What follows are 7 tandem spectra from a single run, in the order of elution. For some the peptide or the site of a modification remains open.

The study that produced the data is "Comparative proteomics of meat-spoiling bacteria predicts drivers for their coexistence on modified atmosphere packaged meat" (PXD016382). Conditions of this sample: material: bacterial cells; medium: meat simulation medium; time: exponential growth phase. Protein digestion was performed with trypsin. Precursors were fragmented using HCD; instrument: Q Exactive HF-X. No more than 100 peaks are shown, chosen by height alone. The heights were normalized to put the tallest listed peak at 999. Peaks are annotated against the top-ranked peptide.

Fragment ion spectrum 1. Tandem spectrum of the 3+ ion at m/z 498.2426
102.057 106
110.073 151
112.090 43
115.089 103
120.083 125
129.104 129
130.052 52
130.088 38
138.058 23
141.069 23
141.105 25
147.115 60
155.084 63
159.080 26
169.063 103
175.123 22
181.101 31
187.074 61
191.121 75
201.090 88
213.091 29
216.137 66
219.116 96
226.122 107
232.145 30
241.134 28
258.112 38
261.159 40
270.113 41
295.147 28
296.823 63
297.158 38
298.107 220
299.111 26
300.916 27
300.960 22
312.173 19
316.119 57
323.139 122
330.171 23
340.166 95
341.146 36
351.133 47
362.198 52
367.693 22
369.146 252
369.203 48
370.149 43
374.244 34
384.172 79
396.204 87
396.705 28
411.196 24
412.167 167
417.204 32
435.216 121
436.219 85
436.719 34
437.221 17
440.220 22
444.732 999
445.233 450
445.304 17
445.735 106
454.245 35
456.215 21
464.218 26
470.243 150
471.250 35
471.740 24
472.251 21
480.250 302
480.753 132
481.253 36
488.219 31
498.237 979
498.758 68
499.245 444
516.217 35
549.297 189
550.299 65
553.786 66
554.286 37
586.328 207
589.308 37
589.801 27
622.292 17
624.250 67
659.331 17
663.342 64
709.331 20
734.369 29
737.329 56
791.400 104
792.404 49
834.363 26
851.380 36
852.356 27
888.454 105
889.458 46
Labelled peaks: y1 +K at 147.115; y4 +YN[-17.0265]G at 464.218; y6 +GT at 622.292; y7 +D at 737.329; y8 +P at 834.363; b4 at 417.204; b6 +IE at 659.331; b6²⁺ at 330.171; y1-H2O at 129.104; y1-NH3 at 130.088; a2 at 115.089; precursor³⁺ at 498.237; imm. E at 102.057; imm. H at 110.073
Putative IDs:
* AAHHIEPDGTYN[-17.0265]GK, 0.35
Precursor neutral mass: 1491.706 Da

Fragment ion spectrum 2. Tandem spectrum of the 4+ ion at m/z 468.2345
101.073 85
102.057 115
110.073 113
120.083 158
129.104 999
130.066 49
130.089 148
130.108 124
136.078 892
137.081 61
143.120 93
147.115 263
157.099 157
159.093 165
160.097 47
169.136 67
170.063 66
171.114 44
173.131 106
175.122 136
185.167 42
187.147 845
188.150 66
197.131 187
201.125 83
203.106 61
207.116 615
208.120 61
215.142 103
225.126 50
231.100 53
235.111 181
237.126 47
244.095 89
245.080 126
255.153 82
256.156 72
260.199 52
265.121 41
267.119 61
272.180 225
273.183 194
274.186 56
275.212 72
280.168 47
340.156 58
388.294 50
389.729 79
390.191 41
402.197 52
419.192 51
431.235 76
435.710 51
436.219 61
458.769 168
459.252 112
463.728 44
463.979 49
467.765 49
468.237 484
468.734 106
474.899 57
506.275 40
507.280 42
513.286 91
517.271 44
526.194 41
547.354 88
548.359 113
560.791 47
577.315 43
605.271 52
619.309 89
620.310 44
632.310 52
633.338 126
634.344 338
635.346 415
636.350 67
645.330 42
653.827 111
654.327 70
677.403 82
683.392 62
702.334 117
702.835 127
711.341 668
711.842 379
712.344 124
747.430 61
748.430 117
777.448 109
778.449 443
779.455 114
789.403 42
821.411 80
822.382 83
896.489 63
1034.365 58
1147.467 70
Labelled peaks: y1 +K at 147.115; y2 +K at 275.212; y3 +L at 388.294; y7 at 896.489; y8²⁺ +H at 517.271; y9²⁺ +S at 560.791; y11²⁺ +GE at 653.827; y11³⁺ at 436.219; y12²⁺ +N[+0.9840] at 711.341; b2 +AY at 235.111; y1-H2O at 129.104; y1-NH3 at 130.089; y12-H2O²⁺ at 702.334; y12-NH3²⁺ at 702.835; b4-H2O at 431.235; a2 at 207.116; precursor-H2O⁴⁺ at 463.728; precursor-NH3⁴⁺ at 463.979; precursor⁴⁺ at 468.237; imm. E at 102.057; imm. H at 110.073; imm. Y at 136.078; y1-H2O 13C at 130.108; imm. Y 13C at 137.081; a2 13C at 208.120; y11²⁺ 13C at 654.327; y12²⁺ 13C at 711.842; y12²⁺ 13C2 at 712.344
Putative IDs:
* AYTIN[+0.9840]GESHSYEELKK, 0.85
PTMs: deamidation on N5; Elemental formula: C82H124N20O30; Theoretical neutral mass: 1868.8792 Da; Intensity explained: 45%; Protein match: D-alanine--D-alanyl carrier protein ligase (dltA, A0A1D2LZF9); Residues: 19-34; Species: Brochothrix thermosphacta; Precursor neutral mass: 1868.909 Da

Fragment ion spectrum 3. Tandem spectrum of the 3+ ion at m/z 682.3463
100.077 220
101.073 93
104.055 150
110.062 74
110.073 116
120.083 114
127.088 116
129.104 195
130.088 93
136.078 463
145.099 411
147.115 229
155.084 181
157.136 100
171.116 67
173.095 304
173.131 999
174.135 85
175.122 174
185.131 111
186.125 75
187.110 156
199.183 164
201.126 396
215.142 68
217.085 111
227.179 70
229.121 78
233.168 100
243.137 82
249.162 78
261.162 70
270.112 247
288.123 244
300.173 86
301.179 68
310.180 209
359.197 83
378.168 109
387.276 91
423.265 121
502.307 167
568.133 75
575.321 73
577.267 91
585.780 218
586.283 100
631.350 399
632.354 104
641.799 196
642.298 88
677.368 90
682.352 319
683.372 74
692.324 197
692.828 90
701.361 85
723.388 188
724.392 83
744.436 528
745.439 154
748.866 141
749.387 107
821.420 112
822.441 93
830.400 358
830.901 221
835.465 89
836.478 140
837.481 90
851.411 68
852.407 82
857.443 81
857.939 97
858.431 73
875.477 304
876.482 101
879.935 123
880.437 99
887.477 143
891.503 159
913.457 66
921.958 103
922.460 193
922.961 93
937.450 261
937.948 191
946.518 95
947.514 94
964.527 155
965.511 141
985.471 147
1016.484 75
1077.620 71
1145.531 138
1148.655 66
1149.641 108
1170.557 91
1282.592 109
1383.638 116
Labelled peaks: nothing assigned
Putative IDs: unassigned
Precursor neutral mass: 2044.017 Da

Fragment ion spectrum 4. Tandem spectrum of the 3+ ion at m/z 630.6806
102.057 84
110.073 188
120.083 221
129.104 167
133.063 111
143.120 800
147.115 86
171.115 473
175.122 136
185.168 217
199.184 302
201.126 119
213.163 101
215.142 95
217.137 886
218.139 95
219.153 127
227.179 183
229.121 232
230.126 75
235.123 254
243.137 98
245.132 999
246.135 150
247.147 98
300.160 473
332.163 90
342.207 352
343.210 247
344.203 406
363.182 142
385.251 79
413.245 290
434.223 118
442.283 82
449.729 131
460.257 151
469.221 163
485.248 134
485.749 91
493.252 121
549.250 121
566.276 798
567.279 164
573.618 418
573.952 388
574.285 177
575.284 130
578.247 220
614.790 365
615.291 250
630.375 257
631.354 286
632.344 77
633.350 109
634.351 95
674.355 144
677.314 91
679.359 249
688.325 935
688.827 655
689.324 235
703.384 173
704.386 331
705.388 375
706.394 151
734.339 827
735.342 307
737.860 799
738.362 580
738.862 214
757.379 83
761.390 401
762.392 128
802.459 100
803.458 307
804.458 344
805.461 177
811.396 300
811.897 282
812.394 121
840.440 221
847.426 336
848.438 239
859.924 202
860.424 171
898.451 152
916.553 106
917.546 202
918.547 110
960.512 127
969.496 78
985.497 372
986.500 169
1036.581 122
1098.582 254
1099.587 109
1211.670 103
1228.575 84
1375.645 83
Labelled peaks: y1 +N at 133.063; y3 +QA at 332.163; y4 +H at 469.221; y5 +P at 566.276; y6 +I at 679.359; b7 at 757.379; b9 +LD at 985.497; b9²⁺ at 493.252; b10 +L at 1098.582; b11 +L at 1211.670; y5-NH3 at 549.250; imm. E at 102.057; imm. H at 110.073; y5 13C at 567.279; b9 13C at 986.500; b10 13C at 1099.587
Putative IDs:
* AGIEKEELDLLIPHQAN, 0.90
PTMs: none; Elemental formula: C83H136N22O28; Theoretical neutral mass: 1888.9894 Da; Intensity explained: 13%; Protein match: Beta-ketoacyl-[acyl-carrier-protein] synthase III (fabH, A0A1D2KCR8); Residues: 224-240; Species: Brochothrix thermosphacta; Precursor neutral mass: 1889.020 Da; Peptide ends: one end was not made by the enzyme

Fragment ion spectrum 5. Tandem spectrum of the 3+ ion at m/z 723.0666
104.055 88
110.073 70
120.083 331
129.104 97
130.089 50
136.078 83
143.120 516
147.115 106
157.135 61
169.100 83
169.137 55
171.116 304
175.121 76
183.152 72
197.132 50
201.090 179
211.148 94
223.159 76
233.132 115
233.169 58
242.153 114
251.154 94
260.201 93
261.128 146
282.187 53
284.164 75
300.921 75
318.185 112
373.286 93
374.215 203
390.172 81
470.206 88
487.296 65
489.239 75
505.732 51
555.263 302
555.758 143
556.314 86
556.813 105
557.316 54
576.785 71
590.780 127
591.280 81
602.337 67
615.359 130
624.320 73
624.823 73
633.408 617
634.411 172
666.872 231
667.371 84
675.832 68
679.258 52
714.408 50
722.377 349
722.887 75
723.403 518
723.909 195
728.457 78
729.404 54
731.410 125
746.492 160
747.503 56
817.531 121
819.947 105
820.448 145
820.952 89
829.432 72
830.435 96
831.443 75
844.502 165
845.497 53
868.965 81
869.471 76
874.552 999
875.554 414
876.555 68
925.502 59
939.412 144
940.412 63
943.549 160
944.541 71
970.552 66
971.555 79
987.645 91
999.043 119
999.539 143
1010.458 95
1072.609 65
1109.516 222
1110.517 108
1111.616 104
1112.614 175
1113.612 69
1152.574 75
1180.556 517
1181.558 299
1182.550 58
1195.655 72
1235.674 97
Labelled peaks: y1 +K at 147.115; y2 +L at 260.201; y3 +L at 373.286; y5 +PY at 633.408; y6 +L at 746.492; y7 +A at 817.531; y8 +G at 874.552; y9 +I at 987.645; y16²⁺ at 868.965; y17²⁺ +L at 925.502; y18²⁺ +F at 999.043; b2 +AV at 171.116; b3 +F at 318.185; b10 at 1109.516; b10²⁺ at 555.263; b11 +A at 1180.556; b11²⁺ at 590.780; b13²⁺ +IG at 675.832; y1-H2O at 129.104; y1-NH3 at 130.089; a2 at 143.120; LP-CO internal at 183.152; LP internal at 211.148; PY-CO internal at 233.132; AIG internal at 242.153; PY internal at 261.128; ALP internal at 282.187; LPY internal at 374.215; LPYL internal at 487.296; imm. H at 110.073; imm. F at 120.083; imm. Y at 136.078; b11²⁺ 13C at 591.280; y5 13C at 634.411; y16²⁺ 13C at 869.471; y8 13C at 875.554; y8 13C2 at 876.555; y18²⁺ 13C at 999.539; b10 13C at 1110.517; b11 13C at 1181.558
Putative IDs:
* AVFLSH[+15.9949]GHEDAIGALPYLLK, 0.35
* AVFLSHGH[+15.9949]EDAIGALPYLLK, 0.35
Precursor neutral mass: 2166.178 Da

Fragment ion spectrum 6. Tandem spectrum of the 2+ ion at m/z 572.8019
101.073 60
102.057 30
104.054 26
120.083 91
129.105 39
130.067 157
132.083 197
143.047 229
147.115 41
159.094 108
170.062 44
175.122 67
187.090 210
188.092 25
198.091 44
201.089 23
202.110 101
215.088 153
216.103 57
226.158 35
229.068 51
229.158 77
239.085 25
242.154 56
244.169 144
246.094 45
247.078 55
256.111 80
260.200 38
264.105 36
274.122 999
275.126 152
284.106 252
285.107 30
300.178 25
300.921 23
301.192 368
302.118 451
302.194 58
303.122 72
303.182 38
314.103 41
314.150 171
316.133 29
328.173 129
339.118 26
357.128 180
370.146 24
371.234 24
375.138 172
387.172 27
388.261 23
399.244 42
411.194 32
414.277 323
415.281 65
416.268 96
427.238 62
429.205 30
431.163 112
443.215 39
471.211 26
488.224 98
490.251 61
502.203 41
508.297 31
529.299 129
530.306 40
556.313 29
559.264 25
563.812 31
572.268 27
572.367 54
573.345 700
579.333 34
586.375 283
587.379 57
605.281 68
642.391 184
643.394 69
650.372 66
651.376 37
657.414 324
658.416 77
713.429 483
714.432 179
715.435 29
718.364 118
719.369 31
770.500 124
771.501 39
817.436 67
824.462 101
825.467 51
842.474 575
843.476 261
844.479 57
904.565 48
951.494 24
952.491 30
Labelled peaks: y1 +R at 175.122; y4 +MSP at 490.251; y5 +D at 605.281; y6 +L at 718.364; y7 +V at 817.436; b2 +[+26.0157]-MG at 215.088; b3 +L at 328.173; a2 at 187.090; a3 at 300.178; imm. M at 104.054; a2 13C at 188.092; y6 13C at 719.369
Putative IDs:
* [+26.0157]-MGLVLDMSPR, 0.35
Precursor neutral mass: 1143.589 Da

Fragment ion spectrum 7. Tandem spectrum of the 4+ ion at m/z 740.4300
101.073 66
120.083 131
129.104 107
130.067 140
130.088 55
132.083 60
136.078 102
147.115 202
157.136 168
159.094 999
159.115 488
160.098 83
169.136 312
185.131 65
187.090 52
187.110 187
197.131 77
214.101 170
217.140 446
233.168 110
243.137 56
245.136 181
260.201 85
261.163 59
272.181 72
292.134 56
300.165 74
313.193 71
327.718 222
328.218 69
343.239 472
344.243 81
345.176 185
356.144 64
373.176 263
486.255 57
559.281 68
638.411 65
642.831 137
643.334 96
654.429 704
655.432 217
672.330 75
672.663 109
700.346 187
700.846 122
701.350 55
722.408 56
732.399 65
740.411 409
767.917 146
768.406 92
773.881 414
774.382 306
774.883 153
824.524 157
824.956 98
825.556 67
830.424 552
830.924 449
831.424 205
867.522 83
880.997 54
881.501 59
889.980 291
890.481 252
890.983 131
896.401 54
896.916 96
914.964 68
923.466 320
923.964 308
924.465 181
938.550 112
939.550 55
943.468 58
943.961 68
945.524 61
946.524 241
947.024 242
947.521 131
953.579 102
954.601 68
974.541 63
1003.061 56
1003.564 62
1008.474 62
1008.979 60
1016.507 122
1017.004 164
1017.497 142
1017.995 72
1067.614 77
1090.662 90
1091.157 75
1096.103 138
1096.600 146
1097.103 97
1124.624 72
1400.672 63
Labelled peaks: y1 +K at 147.115; y3 +PV at 343.239; y6 +PTI at 654.429; y6²⁺ at 327.718; y9 +EGI at 953.579; y20²⁺ at 1090.662; b2 +IM at 245.136; b16²⁺ at 889.980; b17²⁺ +L at 946.524; b18²⁺ +L at 1003.061; b20²⁺ +EG at 1096.103; y1-H2O at 129.104; y1-NH3 at 130.088; a2 at 217.140; AGY internal at 292.134; imm. Y at 136.078; y6²⁺ 13C at 328.218; y3 13C at 344.243; y6 13C at 655.432; b16²⁺ 13C at 890.481; b16²⁺ 13C2 at 890.983; b17²⁺ 13C at 947.024; b17²⁺ 13C2 at 947.521; b18²⁺ 13C at 1003.564; y20²⁺ 13C at 1091.157; b20²⁺ 13C at 1096.600; b20²⁺ 13C2 at 1097.103
Putative IDs:
* IMAGYIEPHVRPETLALLEGIPTIPVK selected as M+1, 0.90
PTMs: none; Elemental formula: C137H225N33O37S; Theoretical neutral mass: 2956.6460 Da; Intensity explained: 32%; Protein match: histidine kinase (kdpD, A0A1D2KNF9); Residues: 57-83; Species: Brochothrix thermosphacta; Precursor neutral mass: 2957.691 Da (M+1 peak)